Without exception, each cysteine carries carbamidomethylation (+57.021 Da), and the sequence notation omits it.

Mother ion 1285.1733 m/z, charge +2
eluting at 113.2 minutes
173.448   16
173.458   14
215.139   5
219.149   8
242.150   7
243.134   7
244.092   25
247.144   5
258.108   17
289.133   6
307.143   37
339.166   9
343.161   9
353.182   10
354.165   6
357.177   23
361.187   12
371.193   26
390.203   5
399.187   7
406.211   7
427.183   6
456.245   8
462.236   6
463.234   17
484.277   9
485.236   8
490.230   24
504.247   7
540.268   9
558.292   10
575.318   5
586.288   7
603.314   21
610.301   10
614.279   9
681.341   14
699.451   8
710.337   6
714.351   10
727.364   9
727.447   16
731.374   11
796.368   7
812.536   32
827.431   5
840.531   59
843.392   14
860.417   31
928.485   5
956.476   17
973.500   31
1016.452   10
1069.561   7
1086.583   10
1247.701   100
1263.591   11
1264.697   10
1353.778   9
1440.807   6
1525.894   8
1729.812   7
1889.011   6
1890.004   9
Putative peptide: RGLTSVIIPSTVESIGYDAFGVCK (probable, 90%)
Modifications: only the fixed ones; Chemical formula: C114H185N29O36S; Theoretical neutral mass: 2568.3258 Da; Precursor error: +2.4 ppm; Bond coverage: 11 of 23; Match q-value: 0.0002; Protein match: Leucine-rich repeat domain-containing protein (HMPREF0397_0753, D5RC18); Organism: Fusobacterium nucleatum; Measured neutral mass: 2568.332 Da
Peak labels: 840.531: b8, 307.143: y2, 812.536: a8, 463.234: y4, 727.447: b7, 681.341: y6, 610.301: y5, 1016.452: y9, 1890.004: b18 13C, 1353.778: b13, 699.451: a7, 796.368: y7, 1729.812: y16, 406.211: y3, 1889.011: b18, 1440.807: b14, 289.133: y2-H2O

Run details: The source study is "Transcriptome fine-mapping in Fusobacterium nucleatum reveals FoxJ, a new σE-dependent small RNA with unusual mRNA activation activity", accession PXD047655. Organism: Fusobacterium nucleatum subsp. nucleatum ATCC 23726. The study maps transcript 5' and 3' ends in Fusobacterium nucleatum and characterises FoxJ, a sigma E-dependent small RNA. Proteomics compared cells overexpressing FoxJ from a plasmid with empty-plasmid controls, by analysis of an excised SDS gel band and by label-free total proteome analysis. Enzymatic digestion was performed using trypsin. Setup: Orbitrap Fusion, HCD.